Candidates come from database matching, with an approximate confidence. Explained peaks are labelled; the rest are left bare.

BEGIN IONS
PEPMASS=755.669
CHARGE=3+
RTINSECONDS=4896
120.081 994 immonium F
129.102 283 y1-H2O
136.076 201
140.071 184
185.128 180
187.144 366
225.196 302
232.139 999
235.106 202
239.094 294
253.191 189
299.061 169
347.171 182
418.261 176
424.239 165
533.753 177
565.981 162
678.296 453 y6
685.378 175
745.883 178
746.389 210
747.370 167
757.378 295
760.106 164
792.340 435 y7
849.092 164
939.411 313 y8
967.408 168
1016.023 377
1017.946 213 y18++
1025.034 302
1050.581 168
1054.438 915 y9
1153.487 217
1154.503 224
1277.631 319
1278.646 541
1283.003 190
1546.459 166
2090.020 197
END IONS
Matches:
- ETGSSK[+114.0429]GFGFVDFNSEEDAK: 90%
Explained intensity: 31%; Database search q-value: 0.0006; Protein: Nucleolin (NCL, P19338); Species: Homo sapiens; Precursor neutral mass: 2263.985 Da

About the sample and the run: Species: Homo sapiens. Sample details: strain: HCT116; material: cells; health: colon carcinoma; treatment: untreated; dose: 0 M; time: 0 min; extract: di-Gly peptide enrichment of TUBE-captured ubiquitylated proteins. Digested with trypsin. Instrument used: Q Exactive.